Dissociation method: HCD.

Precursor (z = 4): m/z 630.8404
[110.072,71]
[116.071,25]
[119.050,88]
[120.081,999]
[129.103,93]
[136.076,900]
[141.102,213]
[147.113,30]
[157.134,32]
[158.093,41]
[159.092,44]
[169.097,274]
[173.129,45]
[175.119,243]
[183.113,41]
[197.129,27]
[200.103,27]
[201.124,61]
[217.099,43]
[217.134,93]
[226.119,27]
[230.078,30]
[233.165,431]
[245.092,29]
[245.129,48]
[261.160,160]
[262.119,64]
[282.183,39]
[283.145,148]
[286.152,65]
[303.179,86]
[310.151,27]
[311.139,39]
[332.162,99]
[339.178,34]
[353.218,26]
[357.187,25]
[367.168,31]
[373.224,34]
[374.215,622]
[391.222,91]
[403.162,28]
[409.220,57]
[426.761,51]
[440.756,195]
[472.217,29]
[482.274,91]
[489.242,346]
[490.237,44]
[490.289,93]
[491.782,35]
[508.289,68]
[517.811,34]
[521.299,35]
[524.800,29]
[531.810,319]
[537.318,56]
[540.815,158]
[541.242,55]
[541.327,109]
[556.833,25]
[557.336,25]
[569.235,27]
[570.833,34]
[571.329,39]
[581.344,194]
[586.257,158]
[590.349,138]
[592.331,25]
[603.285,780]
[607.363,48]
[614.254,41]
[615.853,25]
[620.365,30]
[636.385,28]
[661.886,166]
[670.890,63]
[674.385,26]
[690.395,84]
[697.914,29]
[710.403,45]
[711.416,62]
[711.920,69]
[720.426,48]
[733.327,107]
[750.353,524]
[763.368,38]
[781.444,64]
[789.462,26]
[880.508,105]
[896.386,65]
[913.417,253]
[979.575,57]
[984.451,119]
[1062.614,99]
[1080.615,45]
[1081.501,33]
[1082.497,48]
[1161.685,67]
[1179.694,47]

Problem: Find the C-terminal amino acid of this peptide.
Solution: Arginine, R.

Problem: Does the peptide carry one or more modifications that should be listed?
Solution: Yes, it bears carbamylation on the N-terminus.

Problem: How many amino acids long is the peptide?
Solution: It contains 22 residues.

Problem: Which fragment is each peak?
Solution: 110.072 = Imm-H | 120.081 = Imm-F | 136.076 = Imm-Y | 141.102 = PA-CO internal | 158.093 = y1-NH3 | 169.097 = PA internal | 173.129 = VT-CO internal | 175.119 = y1 | 183.113 = VT-H2O internal | 197.129 = VP internal | 200.103 = AQ internal | 201.124 = VT internal | 230.078 = ND internal | 245.129 = y4^2 | 262.119 = FN internal | 283.145 = YF-CO internal | 286.152 = y2-NH3 | 303.179 = y2 | 310.151 = THA internal | 311.139 = YF internal | 332.162 = PAY internal | 357.187 = y3-NH3 | 367.168 = y6-NH3^2 | 374.215 = y3 | 409.220 = VTHA internal | 472.217 = y4-NH3 | 489.242 = y4 | 521.299 = b9^2 | 570.833 = b10^2 | 571.329 = b10^2 M+1 | 586.257 = y5-NH3 | 603.285 = y5 | 620.365 = b11^2 | 661.886 = b12-H2O^2 | 670.890 = b12^2 | 711.416 = b13-H2O^2 | 711.920 = b13-NH3^2 | 720.426 = b13^2 | 733.327 = y6-NH3 | 750.353 = y6 | 896.386 = y7-NH3 | 913.417 = y7 | 984.451 = y8 | 1081.501 = y9

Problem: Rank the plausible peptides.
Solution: {"[+43.0058]-YLGKKVTHAVVTVPAYFNDAQR": "99%"}

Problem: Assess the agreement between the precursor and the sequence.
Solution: The theoretical value, m/z 630.8394, yields a relative error of +1.6 ppm.

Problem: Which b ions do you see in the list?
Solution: b9, b10, b11, b12 and b13.

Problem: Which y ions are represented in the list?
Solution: y1, y2, y3, y4, y5, y6, y7, y8 and y9.

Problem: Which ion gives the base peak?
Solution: The peak at m/z 120.081 is assigned to Imm-F, which represents the immonium ion of phenylalanine.